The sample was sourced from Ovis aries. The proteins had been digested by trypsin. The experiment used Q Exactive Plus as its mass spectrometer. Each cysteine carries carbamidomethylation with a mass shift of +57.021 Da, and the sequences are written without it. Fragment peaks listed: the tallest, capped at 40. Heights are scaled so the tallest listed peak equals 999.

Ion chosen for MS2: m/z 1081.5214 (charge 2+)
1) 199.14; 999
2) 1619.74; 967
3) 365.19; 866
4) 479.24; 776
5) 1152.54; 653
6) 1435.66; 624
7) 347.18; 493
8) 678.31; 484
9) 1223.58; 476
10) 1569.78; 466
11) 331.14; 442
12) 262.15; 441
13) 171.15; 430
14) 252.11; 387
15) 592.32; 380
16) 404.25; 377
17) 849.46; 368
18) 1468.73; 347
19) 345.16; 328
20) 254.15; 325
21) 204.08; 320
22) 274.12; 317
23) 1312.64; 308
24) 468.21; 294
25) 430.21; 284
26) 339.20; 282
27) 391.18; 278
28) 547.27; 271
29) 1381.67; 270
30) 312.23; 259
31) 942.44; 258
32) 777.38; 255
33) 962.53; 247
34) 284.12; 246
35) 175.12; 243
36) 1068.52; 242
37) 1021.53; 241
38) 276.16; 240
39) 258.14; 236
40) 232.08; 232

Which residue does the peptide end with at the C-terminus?
Lysine, i.e. K.

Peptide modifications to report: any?
Reportable modification: yes; deamidation on N18.

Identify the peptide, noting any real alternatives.
1. VVICAPSPDAPMFVMGVN(+0.98)EK (almost certain)

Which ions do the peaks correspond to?
171.15 -> a2, 199.14 -> b2, 258.14 -> y2-H2O, 276.16 -> y2, 284.12 -> int PDA, 312.23 -> b3, 345.16 -> int ICA, 391.18 -> y3, 468.21 -> int PSPDA, 547.27 -> y5, 678.31 -> y6, 777.38 -> y7, 1152.54 -> y10, 1223.58 -> y11, 1435.66 -> y13, 1619.74 -> y15

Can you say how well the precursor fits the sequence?
The deviation from the calculated m/z of 1081.5202 is +1.1 ppm.

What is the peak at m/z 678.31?
The identity of the m/z 678.31 peak is y6: the last 6 residues (MGVNEK), charge 1+.

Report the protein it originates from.
Glyceraldehyde-3-phosphate dehydrogenase (JEQ12_005215, A0A6P7EQ24), residues 185 to 204 (not unique: other genes encoding it, 1).